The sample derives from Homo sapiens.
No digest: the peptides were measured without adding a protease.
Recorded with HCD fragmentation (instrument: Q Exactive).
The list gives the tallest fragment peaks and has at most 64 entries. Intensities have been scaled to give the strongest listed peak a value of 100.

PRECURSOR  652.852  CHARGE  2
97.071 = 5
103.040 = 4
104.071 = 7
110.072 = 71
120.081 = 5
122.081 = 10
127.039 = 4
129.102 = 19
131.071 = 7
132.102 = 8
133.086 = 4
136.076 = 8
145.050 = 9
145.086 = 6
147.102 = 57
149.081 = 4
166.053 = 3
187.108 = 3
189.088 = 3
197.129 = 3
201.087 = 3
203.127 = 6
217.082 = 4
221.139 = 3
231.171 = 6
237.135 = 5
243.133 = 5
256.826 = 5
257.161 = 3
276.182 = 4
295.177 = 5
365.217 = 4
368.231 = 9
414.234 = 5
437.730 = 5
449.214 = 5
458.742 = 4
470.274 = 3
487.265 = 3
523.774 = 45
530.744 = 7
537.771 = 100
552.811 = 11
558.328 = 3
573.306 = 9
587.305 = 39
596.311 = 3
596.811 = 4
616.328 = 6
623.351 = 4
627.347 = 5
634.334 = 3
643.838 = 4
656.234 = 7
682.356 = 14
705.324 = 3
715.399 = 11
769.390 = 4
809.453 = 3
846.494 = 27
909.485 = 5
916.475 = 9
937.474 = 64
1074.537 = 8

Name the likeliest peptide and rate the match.
AELRPDSPAHVL
How sure: 99%
Other possibilities: none

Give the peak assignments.
y1 = 132.10, y2 = 231.17, y3 = 368.23, y6 = 623.35, y10(2+) = 552.81, b2 = 201.09, b4 = 470.27, b6 = 682.36, b7 = 769.39, b9 = 937.47, b10 = 1074.54, b10(2+) = 537.77, b11(2+) = 587.31, y9-H2O(2+) = 487.27, a9 = 909.49, internal HV = 237.14, internal EL = 243.13, Imm-H = 110.07

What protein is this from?
Dual specificity protein phosphatase 2 (DUSP2, Q05923), residues 99 to 110.